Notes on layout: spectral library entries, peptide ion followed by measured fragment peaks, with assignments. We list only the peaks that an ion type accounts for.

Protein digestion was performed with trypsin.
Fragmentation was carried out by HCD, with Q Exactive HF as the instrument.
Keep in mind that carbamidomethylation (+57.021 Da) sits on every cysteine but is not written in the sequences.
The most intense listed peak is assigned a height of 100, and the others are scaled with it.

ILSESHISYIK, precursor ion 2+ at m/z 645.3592
129.102 57 y1-H2O
130.086 33 y1-NH3
136.076 27 immonium Y
147.113 58 y1
173.128 9 int(LS-CO)
199.181 100 a2
201.124 13 int(LS)
217.081 7 int(SE)
227.176 31 b2
260.197 14 y2
338.183 6 int(SHI)
441.174 15 int(SESH)
510.293 24 y4
532.279 5 y9++
623.385 13 y5
639.351 5 a6
667.342 11 b6
760.437 12 y6
780.429 6 b7
847.465 24 y7
849.449 5 b8-H2O
867.463 5 b8
976.508 11 y8
1012.510 8 b9-H2O
1030.521 9 b9
1045.527 6 y9-H2O
1063.542 69 y9
1176.623 15 y10
Confidence in the match: firm

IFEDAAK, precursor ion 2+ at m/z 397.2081
120.081 100 immonium F
129.102 48 y1-H2O
130.086 26 y1-NH3
147.112 35 y1
200.139 6 y2-H2O
218.151 13 y2
233.165 30 a2
249.124 5 int(FE-CO)
261.161 4 b2
277.120 4 int(FE)
289.188 13 y3
316.115 6 int(EDA)
392.147 8 int(FED)
404.213 13 y4
533.257 17 y5
680.325 24 y6
Confidence in the match: firm

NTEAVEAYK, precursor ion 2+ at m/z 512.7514
129.102 85 y1-H2O
130.086 42 y1-NH3
136.076 100 immonium Y
147.113 68 y1
188.103 22 a2
198.088 7 b2-H2O
216.098 15 b2
300.158 11 int(EAV)
310.177 24 y2
381.214 12 y3
510.257 12 y4
609.331 9 y5
680.363 24 y6
791.393 7 y7-H2O
809.404 15 y7
Confidence in the match: firm

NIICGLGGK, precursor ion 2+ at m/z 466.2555
129.102 29 y1-H2O
130.086 12 y1-NH3
133.043 3 immonium C(cam)
143.118 7 int(GL-CO)
147.113 17 y1
171.113 4 int(GL)
186.123 3 y2-H2O
199.181 20 int(II-CO)
200.140 100 a2
204.134 5 y2
218.060 3 int(CG)
227.176 5 int(II)
228.135 17 b2
261.156 19 y3
274.123 4 int(IC)
331.144 10 int(ICG)
341.221 3 b3
374.241 5 y4
431.263 14 y5
574.264 3 y6-NH3
591.292 23 y6
704.378 34 y7
Confidence in the match: firm

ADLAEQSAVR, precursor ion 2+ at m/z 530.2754
143.118 7 int(AV-CO)
157.133 17 int(LA-CO)
158.092 9 y1-NH3
159.077 18 a2
171.113 6 int(AV)
173.092 12 int(AE-CO)
175.119 63 y1
185.128 16 int(LA)
187.071 31 b2
201.087 11 int(AE)
201.123 20 int(DL-CO)
229.118 11 int(DL)
258.146 7 int(SAV)
274.188 17 y2
300.156 39 b3
345.224 9 y3
432.258 30 y4
543.290 9 y5-NH3
560.316 50 y5
671.348 10 y6-H2O
689.358 83 y6
742.381 6 y7-H2O
760.395 100 y7
873.480 21 y8
Confidence in the match: firm